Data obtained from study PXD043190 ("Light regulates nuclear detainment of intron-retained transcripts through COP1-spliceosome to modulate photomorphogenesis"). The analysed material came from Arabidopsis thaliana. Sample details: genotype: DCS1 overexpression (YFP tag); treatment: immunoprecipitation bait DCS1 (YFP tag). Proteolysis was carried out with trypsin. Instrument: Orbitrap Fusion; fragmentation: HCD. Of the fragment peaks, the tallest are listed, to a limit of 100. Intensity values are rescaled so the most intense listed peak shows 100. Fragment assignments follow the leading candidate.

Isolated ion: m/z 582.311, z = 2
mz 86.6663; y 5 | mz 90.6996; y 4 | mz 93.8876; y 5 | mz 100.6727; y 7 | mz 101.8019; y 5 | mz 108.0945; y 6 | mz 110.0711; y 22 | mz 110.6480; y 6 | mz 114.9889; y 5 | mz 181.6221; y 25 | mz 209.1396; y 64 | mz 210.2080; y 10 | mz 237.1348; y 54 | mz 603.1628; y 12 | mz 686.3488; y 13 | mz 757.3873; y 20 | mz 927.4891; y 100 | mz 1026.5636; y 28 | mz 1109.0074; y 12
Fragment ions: H immonium = 110.0711; a2 = 209.1396; b2 = 237.1348; y6 = 686.3488; y7 = 757.3873; y9 = 927.4891; y10 = 1026.5636
Sequences that fit: {"HVGLAPDLEGR": "90%"}
Modifications: none; Chemical formula: C50H82N16O16; Monoisotopic mass: 1162.6095 Da; Bonds covered: 4 of 10